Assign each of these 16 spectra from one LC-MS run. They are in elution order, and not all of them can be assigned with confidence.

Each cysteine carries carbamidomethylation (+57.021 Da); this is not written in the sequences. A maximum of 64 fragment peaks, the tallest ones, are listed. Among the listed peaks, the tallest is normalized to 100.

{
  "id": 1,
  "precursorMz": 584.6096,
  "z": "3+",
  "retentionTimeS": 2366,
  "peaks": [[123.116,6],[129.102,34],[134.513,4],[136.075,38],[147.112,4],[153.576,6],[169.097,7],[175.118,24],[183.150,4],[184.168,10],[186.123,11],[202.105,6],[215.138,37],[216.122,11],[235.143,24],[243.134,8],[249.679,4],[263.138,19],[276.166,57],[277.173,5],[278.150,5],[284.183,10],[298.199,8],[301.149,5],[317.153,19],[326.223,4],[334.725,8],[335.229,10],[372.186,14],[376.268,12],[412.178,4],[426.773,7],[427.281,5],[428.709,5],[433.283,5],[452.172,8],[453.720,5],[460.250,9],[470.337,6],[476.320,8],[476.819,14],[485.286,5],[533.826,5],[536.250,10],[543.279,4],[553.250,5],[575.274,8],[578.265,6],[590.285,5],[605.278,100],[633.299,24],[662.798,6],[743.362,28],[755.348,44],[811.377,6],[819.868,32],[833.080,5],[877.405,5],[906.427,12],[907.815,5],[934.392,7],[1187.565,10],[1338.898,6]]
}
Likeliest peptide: IEGKDPLTGGEPMETR and a sodium ion in place of a proton (+21.982 Da), position not fixed by the fragments (high, 90%)
Measured neutral mass: 1750.807 Da
Interpreted peaks: y11++ at 605.278, y2 at 276.166, y14++ at 755.348, a2 at 215.138, y15++ at 819.868, y1 at 175.118, y5 at 633.299, b5-H2O++ at 263.138, y5++ at 317.153, int(GK) at 186.123, y4 at 536.250, b2 at 243.134, y12++ at 662.798, int(GKD) at 301.149, b5 at 543.279

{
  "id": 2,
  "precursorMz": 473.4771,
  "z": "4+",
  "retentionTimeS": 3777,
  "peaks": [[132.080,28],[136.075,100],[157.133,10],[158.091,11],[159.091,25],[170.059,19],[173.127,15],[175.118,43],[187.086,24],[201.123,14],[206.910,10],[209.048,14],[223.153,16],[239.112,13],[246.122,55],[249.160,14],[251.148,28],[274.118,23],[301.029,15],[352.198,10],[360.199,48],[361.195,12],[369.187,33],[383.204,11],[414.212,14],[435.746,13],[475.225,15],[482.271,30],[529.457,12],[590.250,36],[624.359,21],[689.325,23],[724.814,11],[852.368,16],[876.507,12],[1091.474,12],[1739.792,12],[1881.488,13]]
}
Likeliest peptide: SWYLHLTHYVDDQGR selected as M+1 (very high, 99%)
PTMs: none; Share of listed intensity explained: 55%; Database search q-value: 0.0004; Species: Nitrospira moscoviensis; Measured neutral mass: 1889.879 Da (M+1 peak); Residues whose order the peaks leave open: S1-W2, Y3-Y9, Q13-G14
Interpreted peaks: immonium Y at 136.075, a2 at 246.122, y3 at 360.199, y1 at 175.118, y5 at 590.250, int(LH) at 251.148, immonium W at 159.091, y6 at 689.325, b2 at 274.118, int(LH-CO) at 223.153, y4 at 475.225, int(YLH) at 414.212, int(TH) at 239.112, y1-NH3 at 158.091, int(HLT) at 352.198

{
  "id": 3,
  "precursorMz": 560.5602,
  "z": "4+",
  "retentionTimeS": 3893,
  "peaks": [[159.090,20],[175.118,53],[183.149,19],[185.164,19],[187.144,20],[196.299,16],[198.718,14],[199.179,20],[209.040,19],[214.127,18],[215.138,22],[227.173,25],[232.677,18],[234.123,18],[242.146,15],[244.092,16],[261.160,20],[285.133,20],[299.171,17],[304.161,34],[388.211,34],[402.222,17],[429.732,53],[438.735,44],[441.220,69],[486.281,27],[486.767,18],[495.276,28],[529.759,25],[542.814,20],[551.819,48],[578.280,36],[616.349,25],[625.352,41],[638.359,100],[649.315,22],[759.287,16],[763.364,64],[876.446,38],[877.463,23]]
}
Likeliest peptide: GRPIVDHTLLFLLNAHHER selected as M+1 (very high, 99%)
PTMs: none; Share of listed intensity explained: 76%; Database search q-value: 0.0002; Species: Nitrospira moscoviensis; Measured neutral mass: 2238.212 Da (M+1 peak); Residues whose order the peaks leave open: G1-R2, P3-D6
Interpreted peaks: b6 at 638.359, y3 at 441.220, y6 at 763.364, b8-H2O++ at 429.732, y1 at 175.118, b10++ at 551.819, b8++ at 438.735, b11++ at 625.352, y7 at 876.446, y4 at 578.280, b7++ at 388.211, y2 at 304.161, b9++ at 495.276, b9-H2O++ at 486.281, b11-H2O++ at 616.349, int(LL) at 227.173, int(TL) at 215.138, y5 at 649.315, int(LF) at 261.160, int(TL-CO) at 187.144, b10-H2O++ at 542.814, int(LL-CO) at 199.179, b2 at 214.127, b9-NH3++ at 486.767, int(LNA) at 299.171

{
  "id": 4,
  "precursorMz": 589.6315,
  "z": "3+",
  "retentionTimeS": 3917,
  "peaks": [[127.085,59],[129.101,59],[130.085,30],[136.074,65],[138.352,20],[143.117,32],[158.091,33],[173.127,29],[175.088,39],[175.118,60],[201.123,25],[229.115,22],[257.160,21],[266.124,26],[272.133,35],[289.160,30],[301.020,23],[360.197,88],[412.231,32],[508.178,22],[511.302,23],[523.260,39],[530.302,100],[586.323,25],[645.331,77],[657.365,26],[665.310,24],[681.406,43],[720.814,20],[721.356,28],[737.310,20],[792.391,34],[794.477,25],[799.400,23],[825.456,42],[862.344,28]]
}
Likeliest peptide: GLHQDGLADTLDGLAGGR selected as M+1 (high, 90%)
PTMs: none; Share of listed intensity explained: 47%; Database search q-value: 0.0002; Species: Nitrospira moscoviensis; Measured neutral mass: 1765.873 Da (M+1 peak); Residues whose order the peaks leave open: G1-L7, D9-L11, G13-L14
Interpreted peaks: y6 at 530.302, y4 at 360.197, y7 at 645.331, y1 at 175.118, y11++ at 523.260, y3-NH3 at 272.133, b8 at 792.391, y1-NH3 at 158.091, a2 at 143.117, y3 at 289.160, b7 at 721.356, int(HQ) at 266.124, int(LD-CO) at 201.123, int(LD) at 229.115

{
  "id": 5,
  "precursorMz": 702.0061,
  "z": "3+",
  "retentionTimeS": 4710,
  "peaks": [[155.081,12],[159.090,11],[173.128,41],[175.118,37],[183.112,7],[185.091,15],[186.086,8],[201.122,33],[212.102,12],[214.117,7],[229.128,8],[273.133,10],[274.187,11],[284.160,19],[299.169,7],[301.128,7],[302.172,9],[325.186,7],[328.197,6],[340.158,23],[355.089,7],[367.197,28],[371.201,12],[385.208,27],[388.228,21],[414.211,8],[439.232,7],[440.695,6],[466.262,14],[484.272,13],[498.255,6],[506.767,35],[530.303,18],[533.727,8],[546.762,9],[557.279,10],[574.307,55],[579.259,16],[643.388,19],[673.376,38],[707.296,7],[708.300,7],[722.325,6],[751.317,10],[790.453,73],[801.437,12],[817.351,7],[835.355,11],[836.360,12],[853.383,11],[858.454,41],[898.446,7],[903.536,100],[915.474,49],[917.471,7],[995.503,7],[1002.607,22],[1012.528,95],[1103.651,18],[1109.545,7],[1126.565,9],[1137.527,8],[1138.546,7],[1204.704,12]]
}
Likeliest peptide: ITQLIEQVNPGGQVWNVR + an iron(III) ion in place of three protons (+52.911 Da) (site open) (high, 90%)
Measured neutral mass: 2102.996 Da
Interpreted peaks: y9 at 1012.528, y4 at 574.307, y8 at 915.474, y7 at 858.454, y5 at 673.376, y1 at 175.118, y9++ at 506.767, int(PGGQ) at 340.158, y3 at 388.228, int(PG) at 155.081, y6 at 801.437, y3-NH3 at 371.201, int(NP) at 212.102, y2 at 274.187, immonium W at 159.090, int(WN-CO) at 273.133, b6 at 751.317, y4-NH3 at 557.279, y10 at 1126.565, int(GQ) at 186.086, int(QVW) at 414.211, y8-NH3 at 898.446, b3-H2O at 325.186, y9-NH3 at 995.503, y10-NH3 at 1109.545, int(WN) at 301.128, int(VN) at 214.117, y9-NH3++ at 498.255

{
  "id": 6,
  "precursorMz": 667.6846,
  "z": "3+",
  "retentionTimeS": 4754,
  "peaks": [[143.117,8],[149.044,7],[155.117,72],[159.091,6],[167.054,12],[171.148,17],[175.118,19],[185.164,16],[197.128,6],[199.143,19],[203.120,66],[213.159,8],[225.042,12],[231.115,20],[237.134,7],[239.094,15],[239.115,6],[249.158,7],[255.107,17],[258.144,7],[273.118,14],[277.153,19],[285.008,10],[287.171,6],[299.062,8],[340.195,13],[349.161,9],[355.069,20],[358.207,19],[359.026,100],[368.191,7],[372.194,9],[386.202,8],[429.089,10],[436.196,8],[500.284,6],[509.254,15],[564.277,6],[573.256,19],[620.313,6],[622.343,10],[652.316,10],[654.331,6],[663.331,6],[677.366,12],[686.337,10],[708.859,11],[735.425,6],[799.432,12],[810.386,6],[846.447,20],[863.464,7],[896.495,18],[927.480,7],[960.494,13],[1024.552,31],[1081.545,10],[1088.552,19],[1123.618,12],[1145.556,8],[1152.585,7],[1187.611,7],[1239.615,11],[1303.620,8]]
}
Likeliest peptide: AGSGIVVLSASMQLLHM(ox)NR selected as M+1 (very high, 99%)
PTMs: oxidation on M17; Share of listed intensity explained: 26%; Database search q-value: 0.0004; Species: Nitrospira moscoviensis; Measured neutral mass: 2000.032 Da (M+1 peak); Residues whose order the peaks leave open: A1-G4, S9-A10, S11-M12, M17-N18
Interpreted peaks: a5 at 358.207, y1 at 175.118, y4 at 573.256, b4-H2O at 255.107, y4-CH4SO at 509.254, b4 at 273.118, y6 at 799.432, y11-CH4SO at 1239.615, y12++ at 708.859, y5 at 686.337, y5-CH4SO at 622.343, y11++ at 652.316, y3 at 436.196, b5 at 386.202, y11 at 1303.620, y9 at 1145.556, y7 at 927.480, y10-CH4SO at 1152.585, b5-H2O at 368.191, y9-H2O++ at 564.277, y11-CH4SO++ at 620.313, y6-CH4SO at 735.425

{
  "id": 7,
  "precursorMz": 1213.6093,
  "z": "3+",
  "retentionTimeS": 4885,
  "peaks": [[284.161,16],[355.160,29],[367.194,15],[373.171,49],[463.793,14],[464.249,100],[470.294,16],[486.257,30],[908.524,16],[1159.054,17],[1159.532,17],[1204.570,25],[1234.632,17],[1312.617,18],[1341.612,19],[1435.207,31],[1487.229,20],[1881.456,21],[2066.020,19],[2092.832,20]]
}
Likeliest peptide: TTSTIYTPVSGTISSINTDLKDHPEVVNSDPYGK selected as M+2 (low, 60%); alternatively something unlisted (low, 40%)
Measured neutral mass: 3637.806 Da (M+2 peak)
Interpreted peaks: y4 at 464.249, b4-H2O at 373.171, y27++ at 1435.207, b5-H2O at 486.257, y11 at 1204.570, int(PVS) at 284.161, y3 at 367.194

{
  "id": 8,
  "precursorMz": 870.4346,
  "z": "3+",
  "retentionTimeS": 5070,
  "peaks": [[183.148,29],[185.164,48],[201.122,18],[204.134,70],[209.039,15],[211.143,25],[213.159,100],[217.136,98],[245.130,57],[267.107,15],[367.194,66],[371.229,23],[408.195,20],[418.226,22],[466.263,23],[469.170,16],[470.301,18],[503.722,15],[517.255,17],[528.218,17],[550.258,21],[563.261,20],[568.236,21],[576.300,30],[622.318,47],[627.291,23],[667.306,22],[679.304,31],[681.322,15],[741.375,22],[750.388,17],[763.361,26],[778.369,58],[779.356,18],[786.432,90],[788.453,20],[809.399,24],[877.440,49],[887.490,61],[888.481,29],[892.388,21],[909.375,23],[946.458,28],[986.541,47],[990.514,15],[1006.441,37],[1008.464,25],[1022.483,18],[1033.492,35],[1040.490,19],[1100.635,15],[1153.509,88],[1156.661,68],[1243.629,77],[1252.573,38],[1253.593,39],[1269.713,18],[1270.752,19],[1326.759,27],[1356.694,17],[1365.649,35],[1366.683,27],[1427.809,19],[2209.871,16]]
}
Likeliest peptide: MLYAFHENFVLPLSHDEVVYGK selected as M+1 (very high, 99%)
PTMs: none; Share of listed intensity explained: 55%; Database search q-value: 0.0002; Species: Nitrospira moscoviensis; Measured neutral mass: 2608.282 Da (M+1 peak); Residues whose order the peaks leave open: M1-L2, A4-H6, P12-L13, D16-E17, G21-K22
Interpreted peaks: int(VL) at 213.159, a2 at 217.136, b9 at 1153.509, y11 at 1243.629, y2 at 204.134, y3 at 367.194, b2 at 245.130, int(VL-CO) at 185.164, y11++ at 622.318, b10 at 1252.573, b8 at 1006.441, y9 at 1033.492, b11 at 1365.649, int(PLSHDE) at 679.304, int(LP-CO) at 183.148, y8 at 946.458, b6 at 763.361, int(LP) at 211.143, y7 at 809.399, y4 at 466.263, b7 at 892.388, int(PLSHD) at 550.258, b3 at 408.195, b17++ at 1022.483, int(LS) at 201.122, int(FHEN) at 528.218, y12 at 1356.694, y9++ at 517.255, b8++ at 503.722, int(HE) at 267.107

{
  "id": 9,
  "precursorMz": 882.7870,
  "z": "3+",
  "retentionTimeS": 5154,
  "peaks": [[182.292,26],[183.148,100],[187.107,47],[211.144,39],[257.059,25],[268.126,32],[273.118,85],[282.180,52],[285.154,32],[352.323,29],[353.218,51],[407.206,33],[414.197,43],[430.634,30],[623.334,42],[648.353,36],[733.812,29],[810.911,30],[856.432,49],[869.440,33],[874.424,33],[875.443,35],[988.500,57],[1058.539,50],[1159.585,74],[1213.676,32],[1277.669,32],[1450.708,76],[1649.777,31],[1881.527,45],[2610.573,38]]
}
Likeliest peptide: SVTGNPIAAVNGIYQTTTHAGAITMR selected as M+2 (high, 90%)
PTMs: none; Share of listed intensity explained: 46%; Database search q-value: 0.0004; Species: Nitrospira moscoviensis; Measured neutral mass: 2645.339 Da (M+2 peak); Residues whose order the peaks leave open: S1-V2, T3-I7, A8-N11, G12-I13, Y14-Q15, T17-A20, G21-I23, T24-R26
Interpreted peaks: int(TGN) at 273.118, y13 at 1450.708, y11 at 1159.585, y19++ at 988.500, int(PIA) at 282.180, int(PIAA) at 353.218, y10 at 1058.539, b2 at 187.107, y6 at 648.353, y3 at 407.206, int(AVN) at 285.154, y15++ at 810.911

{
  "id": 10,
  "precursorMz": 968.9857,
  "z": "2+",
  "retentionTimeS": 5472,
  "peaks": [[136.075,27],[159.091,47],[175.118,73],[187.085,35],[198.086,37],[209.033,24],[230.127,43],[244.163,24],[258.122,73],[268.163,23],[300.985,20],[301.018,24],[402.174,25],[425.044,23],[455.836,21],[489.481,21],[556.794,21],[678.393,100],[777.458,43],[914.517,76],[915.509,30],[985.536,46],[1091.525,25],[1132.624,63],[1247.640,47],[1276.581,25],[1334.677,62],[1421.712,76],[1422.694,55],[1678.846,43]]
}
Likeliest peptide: AWGSLSSDFAHVGGLLYR selected as M+1 (very high, 99%)
PTMs: none; Share of listed intensity explained: 64%; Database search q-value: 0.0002; Species: Nitrospira moscoviensis; Measured neutral mass: 1935.957 Da (M+1 peak); Residues whose order the peaks leave open: A1-W2, G3-S4, F9-A10, G13-Y17
Interpreted peaks: y6 at 678.393, y13 at 1421.712, y8 at 914.517, y1 at 175.118, b2 at 258.122, y10 at 1132.624, y12 at 1334.677, y11 at 1247.640, immonium W at 159.091, y7 at 777.458, y16 at 1678.846, a2 at 230.127, immonium Y at 136.075, b4 at 402.174

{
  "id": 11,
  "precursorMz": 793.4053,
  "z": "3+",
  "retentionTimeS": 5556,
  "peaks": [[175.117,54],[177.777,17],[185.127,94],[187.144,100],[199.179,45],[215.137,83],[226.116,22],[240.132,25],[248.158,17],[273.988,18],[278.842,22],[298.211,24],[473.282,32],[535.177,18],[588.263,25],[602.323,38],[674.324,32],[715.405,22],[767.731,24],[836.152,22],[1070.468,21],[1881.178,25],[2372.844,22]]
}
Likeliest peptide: TLVWWGHHVACAMLLEGAGLR selected as M+1 (high, 90%)
PTMs: only the fixed ones; Share of listed intensity explained: 45%; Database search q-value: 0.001; Species: Nitrospira moscoviensis; Measured neutral mass: 2377.194 Da (M+1 peak); Residues whose order the peaks leave open: T1-L2, V3-C11, A12-L14, G17-L20
Interpreted peaks: a2 at 187.144, b2 at 215.137, y1 at 175.117, y6 at 602.323, y5 at 473.282, b11++ at 674.324, y7 at 715.405

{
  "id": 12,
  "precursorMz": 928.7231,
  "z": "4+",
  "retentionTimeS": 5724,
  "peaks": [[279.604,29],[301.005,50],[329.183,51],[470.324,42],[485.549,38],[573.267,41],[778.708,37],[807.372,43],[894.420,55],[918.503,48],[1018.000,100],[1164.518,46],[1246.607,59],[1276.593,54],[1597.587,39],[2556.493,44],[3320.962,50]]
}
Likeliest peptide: LAVNEHFQTAVPHIYAAGDIIGFPALASTSMQQGR selected as M+1 (low, 60%); alternatively something unlisted (low, 40%)
Measured neutral mass: 3710.863 Da (M+1 peak)
Interpreted peaks: b19++ at 1018.000, y12 at 1246.607, y8 at 894.420, y7 at 807.372

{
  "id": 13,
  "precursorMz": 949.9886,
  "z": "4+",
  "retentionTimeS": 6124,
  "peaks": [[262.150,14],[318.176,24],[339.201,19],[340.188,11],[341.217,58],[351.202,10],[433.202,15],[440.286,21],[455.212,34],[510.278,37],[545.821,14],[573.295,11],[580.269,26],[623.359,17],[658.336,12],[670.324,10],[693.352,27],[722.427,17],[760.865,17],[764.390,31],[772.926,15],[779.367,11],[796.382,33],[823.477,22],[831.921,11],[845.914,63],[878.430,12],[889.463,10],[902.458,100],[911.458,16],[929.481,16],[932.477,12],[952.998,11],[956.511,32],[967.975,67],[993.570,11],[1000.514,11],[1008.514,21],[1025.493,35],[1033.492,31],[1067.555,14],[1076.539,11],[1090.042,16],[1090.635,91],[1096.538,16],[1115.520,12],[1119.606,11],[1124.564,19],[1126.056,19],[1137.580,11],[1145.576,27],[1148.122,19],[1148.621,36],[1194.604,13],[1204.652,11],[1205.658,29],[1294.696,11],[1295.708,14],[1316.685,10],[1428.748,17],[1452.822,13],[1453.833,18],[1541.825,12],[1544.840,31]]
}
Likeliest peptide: REQAGQPAGLHPYDAVLMMLAPLEDPGLTVLPTHR selected as M+3 (very high, 99%)
PTMs: none; Share of listed intensity explained: 53%; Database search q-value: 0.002; Species: Nitrospira moscoviensis; Measured neutral mass: 3795.925 Da (M+3 peak); Residues whose order the peaks leave open: R1-Q6, P7-L10, P12-D14, P22-E24, G27-L28, P32-R35
Interpreted peaks: b17++ at 902.458, y10 at 1090.635, b18++ at 967.975, b16++ at 845.914, y4 at 510.278, int(PLED) at 455.212, b15++ at 796.382, y14 at 1544.840, b19++ at 1033.492, y11 at 1205.658, b11 at 1145.576, y7 at 823.477, b10 at 1008.514, int(PAGL) at 339.201, b14++ at 760.865, y5 at 623.359, y6 at 722.427, y25+++ at 929.481, b20++ at 1090.042, y14++ at 772.926, y10++ at 545.821, int(PLE) at 340.188, y9 at 993.570, b11++ at 573.295, y12-H2O at 1316.685, b6 at 670.324

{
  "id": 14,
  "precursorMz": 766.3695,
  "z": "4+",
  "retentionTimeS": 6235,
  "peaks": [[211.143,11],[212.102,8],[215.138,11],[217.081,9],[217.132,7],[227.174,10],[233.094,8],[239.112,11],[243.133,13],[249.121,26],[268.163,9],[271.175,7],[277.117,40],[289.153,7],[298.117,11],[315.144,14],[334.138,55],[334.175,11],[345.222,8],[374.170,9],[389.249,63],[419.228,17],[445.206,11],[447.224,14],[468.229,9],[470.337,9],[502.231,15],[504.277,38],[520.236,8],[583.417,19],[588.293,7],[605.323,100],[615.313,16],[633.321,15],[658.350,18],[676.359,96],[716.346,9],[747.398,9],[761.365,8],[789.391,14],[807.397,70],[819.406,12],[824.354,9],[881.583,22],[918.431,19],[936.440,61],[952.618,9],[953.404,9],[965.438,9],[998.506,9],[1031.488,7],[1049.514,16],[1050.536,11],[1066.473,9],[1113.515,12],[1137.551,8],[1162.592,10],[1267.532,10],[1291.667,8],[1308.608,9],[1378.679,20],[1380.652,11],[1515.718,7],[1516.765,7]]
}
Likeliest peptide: SVFEGLWQTSYFTHSELIEMATDTLR selected as M+1 (very high, 98%)
PTMs: none; Share of listed intensity explained: 75%; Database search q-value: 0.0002; Species: Nitrospira moscoviensis; Measured neutral mass: 3061.449 Da (M+1 peak); Residues whose order the peaks leave open: S1-F3, E4-G5, Q8-T13, T24-R26
Interpreted peaks: y5 at 605.323, y6 at 676.359, y7 at 807.397, y3 at 389.249, y8 at 936.440, int(FEG) at 334.138, int(FE) at 277.117, y4 at 504.277, int(FT) at 249.121, y12 at 1378.679, y8-H2O at 918.431, y6-H2O at 658.350, y9 at 1049.514, b6-H2O at 615.313, b6 at 633.321, b5-H2O at 502.231, int(WQ) at 315.144, int(FEGL) at 447.224, y7-H2O at 789.391, int(EL) at 243.133, b7 at 819.406, y19-NH3++ at 1113.515, int(TH) at 239.112, b4-H2O at 445.206, b3 at 334.175, int(TL) at 215.138, int(LI) at 227.174, y10 at 1162.592, int(IEM) at 374.170, int(SE) at 217.081, b5 at 520.236, y11 at 1291.667, y5-NH3 at 588.293, b9-NH3 at 1031.488, y13 at 1515.718, y2-NH3 at 271.175

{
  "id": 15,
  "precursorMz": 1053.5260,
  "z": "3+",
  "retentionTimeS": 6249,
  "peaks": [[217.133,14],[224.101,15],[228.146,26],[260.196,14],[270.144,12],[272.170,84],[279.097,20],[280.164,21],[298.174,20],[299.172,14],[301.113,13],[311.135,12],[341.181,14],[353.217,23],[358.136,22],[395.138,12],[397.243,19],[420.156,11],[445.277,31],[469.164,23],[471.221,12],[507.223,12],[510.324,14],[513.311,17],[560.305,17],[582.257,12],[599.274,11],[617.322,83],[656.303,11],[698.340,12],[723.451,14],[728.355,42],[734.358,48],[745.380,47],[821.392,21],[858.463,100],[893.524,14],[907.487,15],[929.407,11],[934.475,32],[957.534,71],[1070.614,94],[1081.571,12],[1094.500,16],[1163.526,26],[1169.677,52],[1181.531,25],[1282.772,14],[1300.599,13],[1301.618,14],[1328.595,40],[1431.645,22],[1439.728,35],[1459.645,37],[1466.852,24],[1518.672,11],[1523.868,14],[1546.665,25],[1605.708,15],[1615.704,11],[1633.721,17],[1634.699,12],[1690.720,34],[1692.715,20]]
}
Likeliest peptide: ARPFFDSLCSFMSSGPSLVLVLQGDNAIK selected as M+2 (very high, 99%)
PTMs: only the fixed ones; Share of listed intensity explained: 74%; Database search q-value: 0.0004; Species: Nitrospira moscoviensis; Measured neutral mass: 3157.556 Da (M+2 peak); Residues whose order the peaks leave open: A1-R2, P3-D6, P16-S17, N26-A27, I28-K29
Interpreted peaks: y8 at 858.463, y10 at 1070.614, y6 at 617.322, y9 at 957.534, y11 at 1169.677, b6 at 734.358, y7 at 745.380, y7-NH3 at 728.355, b11 at 1328.595, b12 at 1459.645, b15 at 1690.720, b8 at 934.475, y4 at 445.277, b10-H2O at 1163.526, b2 at 228.146, b10 at 1181.531, b13 at 1546.665, y14 at 1466.852, int(GDNA) at 358.136, a12 at 1431.645, int(PSL-H2O) at 280.164, b7 at 821.392, int(PSL) at 298.174, int(PSLV) at 397.243, b14 at 1633.721, y5 at 560.305, b9 at 1094.500, a14 at 1605.708, y15 at 1523.868, y12 at 1282.772, int(LQG) at 299.172, y2 at 260.196, int(PSLVL) at 510.324, a11 at 1300.599, int(QGD) at 301.113, int(PFFD) at 507.223, int(CSF) at 395.138, b10-H2O++ at 582.257, b14-H2O at 1615.704, b11-NH3++ at 656.303, a13 at 1518.672, b17-NH3++ at 929.407

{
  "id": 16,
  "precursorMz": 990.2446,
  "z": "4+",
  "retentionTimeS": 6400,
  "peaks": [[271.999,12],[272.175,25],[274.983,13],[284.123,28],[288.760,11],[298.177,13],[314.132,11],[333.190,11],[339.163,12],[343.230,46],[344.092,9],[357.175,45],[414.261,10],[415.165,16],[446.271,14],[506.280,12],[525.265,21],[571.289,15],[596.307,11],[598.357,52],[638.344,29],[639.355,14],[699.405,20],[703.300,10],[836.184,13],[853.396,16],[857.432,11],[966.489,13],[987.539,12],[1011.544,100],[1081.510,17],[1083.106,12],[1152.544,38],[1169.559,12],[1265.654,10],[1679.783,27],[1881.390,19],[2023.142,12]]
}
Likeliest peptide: NEILSVIAFLQQMSGEPISVSPSELEM(ox)PSQTPSAPVK selected as M+1 (very low, 25%); alternatively NEILSVIAFLQQ(deam)MSGEPISVSPSELEM(ox)PSQTPSAPVK (very low, 15%); alternatively NEILSVIAFLQ(deam)QMSGEPISVSPSELEM(ox)PSQTPSAPVK (very low, 15%); alternatively NEILSVIAFLQQM(ox)SGEPISVSPSELEMPSQTPSAPVK selected as M+1 (very low, 5%); alternatively something unlisted (low, 40%)
Measured neutral mass: 3956.949 Da (M+1 peak)
Interpreted peaks (best match): y10 at 1011.544, y6 at 598.357, y3 at 343.230, b3 at 357.175, b6-H2O at 638.344, int(GEP) at 284.123, y7 at 699.405, y11-NH3++ at 571.289, int(PIS) at 298.177, b9 at 987.539, y10++ at 506.280, b3-H2O at 339.163, int(PSE) at 314.132, y16++ at 857.432, int(PSELEM(ox)) at 703.300

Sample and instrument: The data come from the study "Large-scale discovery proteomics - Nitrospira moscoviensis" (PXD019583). The specimen is from Nitrospira moscoviensis. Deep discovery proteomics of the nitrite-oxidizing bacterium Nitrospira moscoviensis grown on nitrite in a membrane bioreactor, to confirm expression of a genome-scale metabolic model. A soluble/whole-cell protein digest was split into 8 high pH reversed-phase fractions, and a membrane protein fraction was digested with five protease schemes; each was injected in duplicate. Soluble proteins: bead/sonication lysis, TCA precipitation, urea, DTT/IAM, trypsin, high pH RP fractionation (8 fractions). Membranes: French press, ultracentrifugation, DDM solubilisation, LysC/trypsin/chymotrypsin digests, Oasis HLB. Nano-LC DDA on Q Exactive Plus, duplicate injections. Sample details: run type: fraction series; strain: M-1; genome: NZ_CP011801.1; material: cells; medium: NOB mineral salts medium with nitrite; setting: membrane bioreactor, steady state; extract: soluble protein fraction, high pH reversed-phase fractionated; fraction: high pH fraction 8. The sample was digested using trypsin.